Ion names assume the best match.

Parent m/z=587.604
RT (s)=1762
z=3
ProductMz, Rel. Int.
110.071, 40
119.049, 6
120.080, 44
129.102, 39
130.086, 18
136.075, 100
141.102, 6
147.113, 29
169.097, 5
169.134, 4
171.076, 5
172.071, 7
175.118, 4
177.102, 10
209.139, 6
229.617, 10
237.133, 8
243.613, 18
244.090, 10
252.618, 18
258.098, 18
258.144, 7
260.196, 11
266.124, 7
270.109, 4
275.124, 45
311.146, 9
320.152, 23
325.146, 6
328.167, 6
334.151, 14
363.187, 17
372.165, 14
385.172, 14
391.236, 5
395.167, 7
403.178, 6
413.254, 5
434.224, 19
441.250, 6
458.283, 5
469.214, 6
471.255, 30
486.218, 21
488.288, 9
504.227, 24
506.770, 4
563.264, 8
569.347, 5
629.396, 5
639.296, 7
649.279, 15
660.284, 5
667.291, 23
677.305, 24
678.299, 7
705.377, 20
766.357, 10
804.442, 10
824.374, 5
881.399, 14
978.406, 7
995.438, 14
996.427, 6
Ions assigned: -
Ranked matches: no peptide assigned
Neutral mass: 1759.790 Da

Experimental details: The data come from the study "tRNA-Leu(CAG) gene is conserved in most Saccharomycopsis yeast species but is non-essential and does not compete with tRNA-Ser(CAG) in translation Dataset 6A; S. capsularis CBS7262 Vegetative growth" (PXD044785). Organism(s): Saccharomycopsis capsularis. Sample conditions: strain: CBS7262; material: cells; time: vegetative growth, 3 days; medium: YPD agar. Digestion protease: trypsin. MS2 spectra: HCD, acquired on Q Exactive.